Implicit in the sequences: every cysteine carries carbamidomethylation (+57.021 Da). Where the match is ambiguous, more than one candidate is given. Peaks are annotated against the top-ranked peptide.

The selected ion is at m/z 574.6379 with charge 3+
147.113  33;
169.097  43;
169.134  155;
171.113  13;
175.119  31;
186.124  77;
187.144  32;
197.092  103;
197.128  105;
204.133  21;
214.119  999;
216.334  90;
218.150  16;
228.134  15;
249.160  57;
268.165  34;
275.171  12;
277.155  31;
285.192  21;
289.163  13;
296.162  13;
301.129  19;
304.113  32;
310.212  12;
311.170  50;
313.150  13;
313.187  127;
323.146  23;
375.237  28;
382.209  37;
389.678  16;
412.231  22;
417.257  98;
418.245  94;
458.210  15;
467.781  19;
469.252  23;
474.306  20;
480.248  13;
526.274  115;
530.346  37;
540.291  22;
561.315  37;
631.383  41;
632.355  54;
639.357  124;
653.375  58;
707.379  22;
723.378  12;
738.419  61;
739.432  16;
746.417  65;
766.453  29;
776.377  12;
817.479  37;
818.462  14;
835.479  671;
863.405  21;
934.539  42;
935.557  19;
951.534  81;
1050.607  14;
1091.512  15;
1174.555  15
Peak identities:
m/z 147.113: y1 +K
m/z 417.257: y4 +GGR
m/z 530.346: y5 +L
m/z 631.383: y6 +T
m/z 746.417: y7 +D
m/z 723.378: y13^2
m/z 277.155: b2 +YL
m/z 863.405: b7
m/z 1091.512: b9 +LD
m/z 1174.555: b10-18
m/z 249.160: a2
First choice: YLYHGQTLDTLGGRK
ID confidence: high
Next best: -
Modifications: none
Chemical formula: C77H120N22O23
Calculated mass: 1720.8897 Da
Precursor error: +1.3 ppm
Intensity explained: 10%
Cleavages seen: 7 of 14
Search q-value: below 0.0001
Protein's organism: Bos taurus
Probably co-isolated: VNVPVIGGHAGK, charge 2, m/z 574.33; its peaks: y2 204.133, b2 214.119, y3 275.171, b3 313.187, y4 412.231, y5 469.252, y6 526.274, y7 639.357, y9 835.479

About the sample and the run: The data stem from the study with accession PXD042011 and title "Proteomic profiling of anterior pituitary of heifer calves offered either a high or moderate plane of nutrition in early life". Organism of origin: Bos taurus. Conditions of this sample: material: anterior pituitary; treatment: high plane of nutrition; time: 21 weeks of age. Digest: trypsin. The mass spectrometer used was Q Exactive HF, with HCD as the fragmentation method.